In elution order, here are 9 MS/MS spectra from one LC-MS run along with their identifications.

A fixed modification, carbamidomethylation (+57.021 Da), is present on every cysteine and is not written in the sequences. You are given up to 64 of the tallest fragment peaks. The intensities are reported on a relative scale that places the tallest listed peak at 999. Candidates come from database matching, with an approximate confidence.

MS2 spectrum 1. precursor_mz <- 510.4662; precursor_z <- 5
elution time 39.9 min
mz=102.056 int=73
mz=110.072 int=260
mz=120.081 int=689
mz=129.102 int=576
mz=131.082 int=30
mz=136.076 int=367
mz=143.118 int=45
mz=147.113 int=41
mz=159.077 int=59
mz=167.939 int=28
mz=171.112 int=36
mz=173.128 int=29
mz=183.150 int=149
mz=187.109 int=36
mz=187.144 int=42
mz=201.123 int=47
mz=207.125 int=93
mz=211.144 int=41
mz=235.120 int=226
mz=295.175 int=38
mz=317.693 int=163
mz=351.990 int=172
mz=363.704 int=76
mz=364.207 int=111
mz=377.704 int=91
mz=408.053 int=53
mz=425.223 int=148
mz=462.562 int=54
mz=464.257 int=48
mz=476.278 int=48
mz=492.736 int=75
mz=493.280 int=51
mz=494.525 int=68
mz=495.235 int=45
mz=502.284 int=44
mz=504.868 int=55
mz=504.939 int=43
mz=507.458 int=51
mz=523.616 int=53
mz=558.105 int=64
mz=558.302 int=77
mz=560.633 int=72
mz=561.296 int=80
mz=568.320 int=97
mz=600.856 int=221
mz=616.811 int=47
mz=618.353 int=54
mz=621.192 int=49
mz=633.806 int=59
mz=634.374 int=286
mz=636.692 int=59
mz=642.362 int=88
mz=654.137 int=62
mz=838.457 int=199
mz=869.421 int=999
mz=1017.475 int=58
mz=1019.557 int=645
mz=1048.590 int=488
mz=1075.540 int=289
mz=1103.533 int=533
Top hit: FARELHDPHYFSPIGFPHKRP, 90%
Chemical formula: C121H170N34O28
Precursor mass error: +0.9 ppm
Bonds covered: 9 of 20
Organism: Mus musculus
Marked peaks:
102.056,Imm-E
110.072,Imm-H
120.081,Imm-F
136.076,Imm-Y
143.118,internal-IG-CO
171.112,internal-IG
183.150,internal-PI-CO
211.144,internal-PI
235.120,internal-PH
317.693,y5++
377.704,b6++
476.278,y8++
560.633,y14+++
568.320,y10++
633.806,b10++
634.374,y5
838.457,y7
869.421,b7
1048.590,y9
1075.540,a9
1103.533,b9

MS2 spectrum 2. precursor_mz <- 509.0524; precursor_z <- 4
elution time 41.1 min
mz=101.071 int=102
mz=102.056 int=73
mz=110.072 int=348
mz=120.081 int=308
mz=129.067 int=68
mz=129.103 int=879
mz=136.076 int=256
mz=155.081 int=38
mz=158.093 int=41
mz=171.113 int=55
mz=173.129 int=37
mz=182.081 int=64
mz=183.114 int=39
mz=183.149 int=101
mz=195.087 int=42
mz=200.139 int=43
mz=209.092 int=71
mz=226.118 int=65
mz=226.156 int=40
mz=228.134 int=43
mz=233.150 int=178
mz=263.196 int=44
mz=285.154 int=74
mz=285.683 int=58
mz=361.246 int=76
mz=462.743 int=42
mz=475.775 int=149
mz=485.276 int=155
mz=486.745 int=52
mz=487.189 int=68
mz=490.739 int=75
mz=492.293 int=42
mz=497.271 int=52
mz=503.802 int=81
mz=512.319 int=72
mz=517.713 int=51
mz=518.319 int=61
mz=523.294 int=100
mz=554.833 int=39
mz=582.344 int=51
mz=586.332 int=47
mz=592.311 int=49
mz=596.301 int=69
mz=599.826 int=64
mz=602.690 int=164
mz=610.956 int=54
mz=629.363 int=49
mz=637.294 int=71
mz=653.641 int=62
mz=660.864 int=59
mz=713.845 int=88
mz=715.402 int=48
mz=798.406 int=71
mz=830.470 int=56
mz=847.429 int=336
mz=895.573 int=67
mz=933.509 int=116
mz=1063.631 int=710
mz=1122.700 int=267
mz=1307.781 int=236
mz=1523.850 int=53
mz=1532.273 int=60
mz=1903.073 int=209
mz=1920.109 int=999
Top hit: INKEIQNAVQGVKHIKTL, 99%
Chemical formula: C90H157N27O26
Precursor mass error: +0.6 ppm
Bonds covered: 9 of 17
Organism: Mus musculus
Marked peaks:
101.071,Imm-Q
102.056,Imm-E
110.072,Imm-H
200.139,a2
228.134,b2
233.150,y2
285.154,internal-NAV
361.246,y3
485.276,b4
497.271,b9-NH3++
503.802,y9-NH3++
512.319,y9++
602.690,y16+++
895.573,y8
1122.700,y10
1307.781,y12
1903.073,y17-NH3
1920.109,y17

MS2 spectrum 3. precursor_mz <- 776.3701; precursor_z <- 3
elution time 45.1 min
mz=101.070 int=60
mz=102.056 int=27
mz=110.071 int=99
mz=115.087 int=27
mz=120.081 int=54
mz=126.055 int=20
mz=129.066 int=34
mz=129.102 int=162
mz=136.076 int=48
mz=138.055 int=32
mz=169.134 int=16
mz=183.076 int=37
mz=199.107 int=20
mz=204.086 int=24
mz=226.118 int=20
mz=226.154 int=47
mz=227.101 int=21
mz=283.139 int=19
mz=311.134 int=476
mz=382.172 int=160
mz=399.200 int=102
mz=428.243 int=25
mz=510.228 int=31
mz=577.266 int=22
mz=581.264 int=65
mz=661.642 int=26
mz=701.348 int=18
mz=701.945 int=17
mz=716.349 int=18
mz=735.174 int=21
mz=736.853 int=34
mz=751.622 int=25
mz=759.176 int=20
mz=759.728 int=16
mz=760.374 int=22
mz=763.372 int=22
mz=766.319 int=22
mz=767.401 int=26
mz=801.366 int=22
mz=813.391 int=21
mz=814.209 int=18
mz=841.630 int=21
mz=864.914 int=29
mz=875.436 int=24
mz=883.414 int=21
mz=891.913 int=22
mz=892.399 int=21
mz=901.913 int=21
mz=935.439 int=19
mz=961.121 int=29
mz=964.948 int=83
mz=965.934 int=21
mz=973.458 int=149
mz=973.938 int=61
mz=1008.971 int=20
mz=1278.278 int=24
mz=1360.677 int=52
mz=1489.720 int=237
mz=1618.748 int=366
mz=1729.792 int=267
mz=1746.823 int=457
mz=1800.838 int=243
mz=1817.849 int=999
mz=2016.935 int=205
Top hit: [Gln->pyro-Glu]-QAQAQAQEETCIMAPRERIN, 90%
Chemical formula: C94H155N31O34S2
Precursor mass error: +3.9 ppm
Bonds covered: 9 of 19
Organism: Mus musculus
Marked peaks:
101.070,Imm-Q
102.056,Imm-E
183.076,b2
283.139,a3
311.134,b3
382.172,b4
399.200,internal-AQAQ
428.243,y7++
510.228,b5
581.264,b6
736.853,y12-NH3++
767.401,y6-NH3
801.366,y13-NH3++
864.914,y14-H2O++
964.948,y16-NH3++
973.458,y16++
1008.971,y17++
1360.677,y11
1489.720,y12
1618.748,y13
1729.792,y14-NH3
1746.823,y14
1800.838,y15-NH3
1817.849,y15
2016.935,y17

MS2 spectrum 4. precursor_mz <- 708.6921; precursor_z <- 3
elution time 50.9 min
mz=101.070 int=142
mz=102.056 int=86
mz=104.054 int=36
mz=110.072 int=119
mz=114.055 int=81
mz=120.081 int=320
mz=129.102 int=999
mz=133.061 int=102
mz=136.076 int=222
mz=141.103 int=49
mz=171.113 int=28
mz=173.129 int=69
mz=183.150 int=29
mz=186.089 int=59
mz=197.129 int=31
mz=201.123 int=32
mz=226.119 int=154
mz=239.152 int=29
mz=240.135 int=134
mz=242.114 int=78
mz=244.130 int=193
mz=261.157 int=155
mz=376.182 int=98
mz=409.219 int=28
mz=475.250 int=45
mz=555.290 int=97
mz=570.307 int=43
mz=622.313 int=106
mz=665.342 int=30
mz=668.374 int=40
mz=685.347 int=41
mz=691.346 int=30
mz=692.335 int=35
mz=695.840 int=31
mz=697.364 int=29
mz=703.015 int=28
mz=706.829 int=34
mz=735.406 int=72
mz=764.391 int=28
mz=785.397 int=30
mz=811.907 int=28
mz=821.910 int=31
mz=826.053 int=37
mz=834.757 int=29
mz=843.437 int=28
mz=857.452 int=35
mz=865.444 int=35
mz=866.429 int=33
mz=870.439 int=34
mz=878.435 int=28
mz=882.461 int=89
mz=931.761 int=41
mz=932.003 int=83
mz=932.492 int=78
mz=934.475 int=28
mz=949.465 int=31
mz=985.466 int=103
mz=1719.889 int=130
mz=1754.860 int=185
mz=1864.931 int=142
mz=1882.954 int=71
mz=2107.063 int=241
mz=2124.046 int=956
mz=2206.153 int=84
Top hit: [Acetyl]-AQKGQLSDDEKFLFVDKN, 99%
Chemical formula: C94H146N24O32
Precursor mass error: +0.5 ppm
Bonds covered: 15 of 17
Organism: Mus musculus
Marked peaks:
101.070,Imm-Q
102.056,Imm-E
114.055,b1
120.081,Imm-F
133.061,y1
242.114,b2
244.130,y2-NH3
261.157,y2
376.182,y3
409.219,b4-H2O
475.250,y4
555.290,b5
570.307,y9++
622.313,y5
668.374,b6
685.347,y11++
703.015,p-NH3+++
735.406,y6
785.397,y13++
865.444,y7-NH3
866.429,b15-NH3++
870.439,b8
882.461,y7
985.466,b9
1754.860,y15
1864.931,y16-H2O
1882.954,y16

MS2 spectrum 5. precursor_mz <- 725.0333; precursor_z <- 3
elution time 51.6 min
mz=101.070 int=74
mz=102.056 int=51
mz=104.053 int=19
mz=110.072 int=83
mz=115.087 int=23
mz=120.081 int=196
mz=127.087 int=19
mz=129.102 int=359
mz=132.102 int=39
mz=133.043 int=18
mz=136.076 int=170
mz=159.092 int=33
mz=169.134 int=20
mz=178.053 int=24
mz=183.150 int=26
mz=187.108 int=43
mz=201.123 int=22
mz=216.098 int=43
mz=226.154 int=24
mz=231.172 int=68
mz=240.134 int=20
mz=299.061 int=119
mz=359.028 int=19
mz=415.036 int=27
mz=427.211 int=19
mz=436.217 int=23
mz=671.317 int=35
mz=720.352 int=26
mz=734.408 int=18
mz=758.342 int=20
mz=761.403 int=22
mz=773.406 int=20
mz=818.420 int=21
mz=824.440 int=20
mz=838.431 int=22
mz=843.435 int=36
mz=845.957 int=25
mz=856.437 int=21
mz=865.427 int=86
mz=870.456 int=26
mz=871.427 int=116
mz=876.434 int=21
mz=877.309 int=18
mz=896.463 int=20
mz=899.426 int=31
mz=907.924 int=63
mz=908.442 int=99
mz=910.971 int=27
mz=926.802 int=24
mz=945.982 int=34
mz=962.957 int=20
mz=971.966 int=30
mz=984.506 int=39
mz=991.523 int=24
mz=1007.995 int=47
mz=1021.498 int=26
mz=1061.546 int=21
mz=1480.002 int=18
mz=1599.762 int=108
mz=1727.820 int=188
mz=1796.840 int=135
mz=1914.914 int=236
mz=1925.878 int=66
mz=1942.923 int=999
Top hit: NGDRIDSLLESDRQQSQVL, 99%
Chemical formula: C88H149N29O35
Precursor mass error: +0.5 ppm
Bonds covered: 8 of 18
Organism: Mus musculus
Marked peaks:
101.070,Imm-Q
102.056,Imm-E
132.102,y1
201.123,internal-SL
216.098,internal-QS
231.172,y2
427.211,b8-H2O++
436.217,b8++
671.317,b6
758.342,b7
843.435,a8
871.427,b8
899.426,b16-NH3++
962.957,b17-H2O++
971.966,b17++
984.506,b9
1021.498,b18++
1599.762,b14
1727.820,b15
1796.840,b16-H2O
1942.923,b17

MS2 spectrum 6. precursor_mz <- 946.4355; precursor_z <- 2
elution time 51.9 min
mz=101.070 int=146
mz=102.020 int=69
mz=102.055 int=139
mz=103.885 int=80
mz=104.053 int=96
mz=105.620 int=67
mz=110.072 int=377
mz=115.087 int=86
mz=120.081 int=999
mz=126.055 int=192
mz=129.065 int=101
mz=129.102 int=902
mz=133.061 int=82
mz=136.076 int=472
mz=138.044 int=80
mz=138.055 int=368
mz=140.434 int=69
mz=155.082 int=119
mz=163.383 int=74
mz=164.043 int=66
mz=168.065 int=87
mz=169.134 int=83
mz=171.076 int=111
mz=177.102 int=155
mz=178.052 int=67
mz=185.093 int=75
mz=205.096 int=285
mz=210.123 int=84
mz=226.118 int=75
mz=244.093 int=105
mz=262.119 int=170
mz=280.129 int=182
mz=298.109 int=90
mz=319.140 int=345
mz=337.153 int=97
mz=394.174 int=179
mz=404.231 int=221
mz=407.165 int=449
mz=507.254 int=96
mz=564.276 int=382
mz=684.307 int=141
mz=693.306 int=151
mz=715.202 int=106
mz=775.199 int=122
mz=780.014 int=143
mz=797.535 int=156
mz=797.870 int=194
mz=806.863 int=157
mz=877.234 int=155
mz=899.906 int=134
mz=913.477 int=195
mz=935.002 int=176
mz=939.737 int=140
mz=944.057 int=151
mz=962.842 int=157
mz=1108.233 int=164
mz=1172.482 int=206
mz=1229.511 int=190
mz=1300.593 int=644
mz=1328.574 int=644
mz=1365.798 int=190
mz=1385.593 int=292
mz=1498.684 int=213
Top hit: SSSSSFRGSMGTGVGLGGFGG, 90%
Chemical formula: C78H122N24O29S
Precursor mass error: +1.8 ppm
Bonds covered: 8 of 20
Organism: Mus musculus
Marked peaks:
104.053,Imm-M
120.081,Imm-F
133.061,y2
244.093,b3-H2O
262.119,y3-H2O
280.129,y3
319.140,y4-H2O
337.153,y4
394.174,y5
507.254,y6
564.276,y7
684.307,b15-H2O++
693.306,b15++
797.870,b18-H2O++
806.863,b18++
899.906,b20-H2O++
1172.482,b12
1229.511,b13
1300.593,a14
1328.574,b14
1385.593,b15
1498.684,b16

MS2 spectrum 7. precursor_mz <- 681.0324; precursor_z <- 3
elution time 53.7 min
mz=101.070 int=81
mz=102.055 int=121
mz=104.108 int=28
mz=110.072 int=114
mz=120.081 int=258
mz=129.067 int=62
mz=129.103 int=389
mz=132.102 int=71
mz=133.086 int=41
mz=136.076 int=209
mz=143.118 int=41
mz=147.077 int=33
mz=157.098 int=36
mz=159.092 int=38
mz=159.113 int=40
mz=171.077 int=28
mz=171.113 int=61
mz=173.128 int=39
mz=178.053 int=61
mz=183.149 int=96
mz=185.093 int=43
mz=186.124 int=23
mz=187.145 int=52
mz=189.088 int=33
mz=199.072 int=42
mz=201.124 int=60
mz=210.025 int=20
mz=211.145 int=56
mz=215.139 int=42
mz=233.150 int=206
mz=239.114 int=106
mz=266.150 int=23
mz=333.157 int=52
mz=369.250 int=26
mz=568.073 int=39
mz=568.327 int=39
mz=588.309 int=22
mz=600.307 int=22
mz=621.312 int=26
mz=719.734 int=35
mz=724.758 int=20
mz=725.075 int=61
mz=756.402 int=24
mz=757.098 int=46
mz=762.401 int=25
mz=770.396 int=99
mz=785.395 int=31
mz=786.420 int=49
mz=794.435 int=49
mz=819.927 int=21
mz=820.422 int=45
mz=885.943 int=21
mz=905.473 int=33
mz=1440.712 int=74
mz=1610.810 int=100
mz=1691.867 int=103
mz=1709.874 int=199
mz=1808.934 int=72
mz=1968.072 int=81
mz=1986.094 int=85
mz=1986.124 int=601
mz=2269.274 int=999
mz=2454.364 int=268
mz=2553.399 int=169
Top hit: THSEDDKDLSKIAVVAVTI, 90%
Chemical formula: C88H149N23O32
Precursor mass error: +0.7 ppm
Bonds covered: 7 of 18
Organism: Mus musculus
Marked peaks:
102.055,Imm-E
110.072,Imm-H
132.102,y1
215.139,y2-H2O
233.150,y2
239.114,b2
770.396,b14++
819.927,b15++
1440.712,b13
1691.867,b16-H2O
1709.874,b16
1808.934,b17

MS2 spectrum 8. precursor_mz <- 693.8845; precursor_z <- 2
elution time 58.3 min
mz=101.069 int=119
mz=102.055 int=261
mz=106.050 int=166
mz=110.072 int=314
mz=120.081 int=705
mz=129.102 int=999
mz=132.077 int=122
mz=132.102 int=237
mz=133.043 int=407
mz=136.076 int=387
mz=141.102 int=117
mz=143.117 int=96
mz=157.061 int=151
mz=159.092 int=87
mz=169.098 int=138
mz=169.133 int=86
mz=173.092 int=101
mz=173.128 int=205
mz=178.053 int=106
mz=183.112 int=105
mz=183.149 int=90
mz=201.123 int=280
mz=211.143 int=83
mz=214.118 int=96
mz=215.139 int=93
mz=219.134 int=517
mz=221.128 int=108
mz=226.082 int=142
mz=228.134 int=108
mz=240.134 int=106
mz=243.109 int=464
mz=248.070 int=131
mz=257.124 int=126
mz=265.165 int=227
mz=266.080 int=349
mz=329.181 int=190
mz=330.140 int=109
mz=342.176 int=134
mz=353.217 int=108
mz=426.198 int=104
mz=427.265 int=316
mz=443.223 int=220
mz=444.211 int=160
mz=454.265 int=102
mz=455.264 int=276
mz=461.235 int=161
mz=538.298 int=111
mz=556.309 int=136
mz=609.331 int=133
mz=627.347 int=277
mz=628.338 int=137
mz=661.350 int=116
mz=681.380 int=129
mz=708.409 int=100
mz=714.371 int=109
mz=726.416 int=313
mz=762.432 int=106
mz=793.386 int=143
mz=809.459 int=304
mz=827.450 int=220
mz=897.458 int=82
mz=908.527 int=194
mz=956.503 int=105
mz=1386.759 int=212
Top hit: AGVGGITAVTVNQSL, 99%
Chemical formula: C59H103N17O21
Precursor mass error: +2.2 ppm
Bonds covered: 9 of 14
Organism: Mus musculus
Marked peaks:
132.102,y1
201.123,y2-H2O
214.118,internal-GVG
219.134,y2
228.134,b3
329.181,y3-H2O
330.140,internal-NQS
342.176,b5
427.265,a6
443.223,y4-H2O
444.211,y4-NH3
455.264,b6
461.235,y4
538.298,b7-H2O
556.309,b7
609.331,b8-H2O
627.347,b8
661.350,y6
708.409,b9-H2O
726.416,b9
809.459,b10-H2O
908.527,b11-H2O
1386.759,p

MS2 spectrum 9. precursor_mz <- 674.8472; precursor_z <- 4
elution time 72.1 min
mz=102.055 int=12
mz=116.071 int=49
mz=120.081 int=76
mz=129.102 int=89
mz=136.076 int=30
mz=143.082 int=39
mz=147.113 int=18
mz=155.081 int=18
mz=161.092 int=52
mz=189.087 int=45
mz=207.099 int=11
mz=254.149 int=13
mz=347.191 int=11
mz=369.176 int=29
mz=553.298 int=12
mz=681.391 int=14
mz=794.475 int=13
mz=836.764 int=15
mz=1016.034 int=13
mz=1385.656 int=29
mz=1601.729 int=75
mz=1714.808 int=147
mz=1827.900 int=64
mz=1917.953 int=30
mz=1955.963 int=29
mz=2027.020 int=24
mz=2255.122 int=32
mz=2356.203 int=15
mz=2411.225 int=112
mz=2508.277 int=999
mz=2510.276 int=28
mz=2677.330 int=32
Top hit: STPGVDLAKILSEMRSQYEIMAEK, 90%
Chemical formula: C116H194N30O39S2
Precursor mass error: +1.3 ppm
Bonds covered: 10 of 23
Organism: Mus musculus
Marked peaks:
102.055,Imm-E
129.102,y1-H2O
136.076,Imm-Y
147.113,y1
155.081,internal-PG
161.092,a2
189.087,b2
254.149,internal-PGV
347.191,y3
369.176,internal-PGVD
553.298,internal-PGVDLA
836.764,y22+++
1385.656,y11
1601.729,y13
1714.808,y14
1827.900,y15
2027.020,y17
2255.122,y19
2411.225,y21
2508.277,y22

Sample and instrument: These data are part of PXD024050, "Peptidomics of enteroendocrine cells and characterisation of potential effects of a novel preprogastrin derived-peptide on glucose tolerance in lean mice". The material is from Mus musculus. Peptidomics of mouse enteroendocrine cells (FACS-purified NeuroD1/YFP-positive cells), gastrointestinal tissue and primary intestinal culture supernatants to identify novel gut-derived peptides. Designs include regional comparison along the gut, basal versus forskolin/IBMX/glucose-stimulated secretion, and lean versus high fat diet-fed mice. Selected candidate peptides were then tested in vivo for effects on glucose tolerance. The workflow contained no protease digestion step. Run on Q Exactive.